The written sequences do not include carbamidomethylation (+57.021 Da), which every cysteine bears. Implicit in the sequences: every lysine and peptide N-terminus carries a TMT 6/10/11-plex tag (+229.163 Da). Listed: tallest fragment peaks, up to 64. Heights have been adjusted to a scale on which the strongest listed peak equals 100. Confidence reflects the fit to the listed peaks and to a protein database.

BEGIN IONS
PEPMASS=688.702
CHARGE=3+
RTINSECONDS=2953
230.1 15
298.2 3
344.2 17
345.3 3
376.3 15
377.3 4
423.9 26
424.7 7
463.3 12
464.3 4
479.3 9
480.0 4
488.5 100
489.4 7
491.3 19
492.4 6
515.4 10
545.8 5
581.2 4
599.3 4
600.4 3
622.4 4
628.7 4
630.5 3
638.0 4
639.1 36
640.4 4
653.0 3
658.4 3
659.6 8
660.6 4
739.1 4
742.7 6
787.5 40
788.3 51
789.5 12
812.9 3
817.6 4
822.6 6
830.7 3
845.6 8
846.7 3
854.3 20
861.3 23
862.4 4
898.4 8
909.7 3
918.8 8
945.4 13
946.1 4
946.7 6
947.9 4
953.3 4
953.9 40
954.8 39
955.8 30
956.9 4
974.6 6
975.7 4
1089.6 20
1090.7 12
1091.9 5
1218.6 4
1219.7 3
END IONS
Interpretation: NFPAEWDESNLRK
Est. probability: 0.99
Runners-up: -
Mods: only the fixed ones
Formula: C87[13C]8H144N22[15N]2O27
Calculated mass: 2063.0842 Da
Share of listed intensity explained: 54%
Bonds covered: 9 of 12
Precursor neutral mass: 2063.084 Da
Residues whose order the peaks leave open: S9-R12
Identified fragments: 376.3 is y1; 423.9 is y5++; 488.5 is y6++; 639.1 is y8++; 739.1 is y10++; 787.5 is y11++; 861.3 is y12++; 344.2 is b1; 491.3 is b2; 659.6 is b4; 788.3 is b5; 974.6 is b6; 1089.6 is b7; 1218.6 is b8; 515.4 is y2-NH3; 463.3 is a2; 377.3 is y1 13C; 492.4 is b2 13C; 660.6 is b4 13C; 1219.7 is b8 13C

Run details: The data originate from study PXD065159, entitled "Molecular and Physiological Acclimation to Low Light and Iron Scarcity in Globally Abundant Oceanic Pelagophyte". The sample was taken from Pelagomonas calceolata. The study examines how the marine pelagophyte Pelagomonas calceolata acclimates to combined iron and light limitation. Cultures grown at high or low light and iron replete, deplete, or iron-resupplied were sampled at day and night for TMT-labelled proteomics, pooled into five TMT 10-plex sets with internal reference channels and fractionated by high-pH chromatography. Recorded for this sample: strain: CCMP1756; material: cells; medium: Aquil synthetic seawater; mixed conditions: iron replete, deplete and resupply at high and low light, day and night, plus pooled reference; fraction: 9. Enzymatic digestion was performed using trypsin. Precursors were fragmented using CID; instrument: LTQ Orbitrap Velos. Fragment tolerance: 0.5 m/z.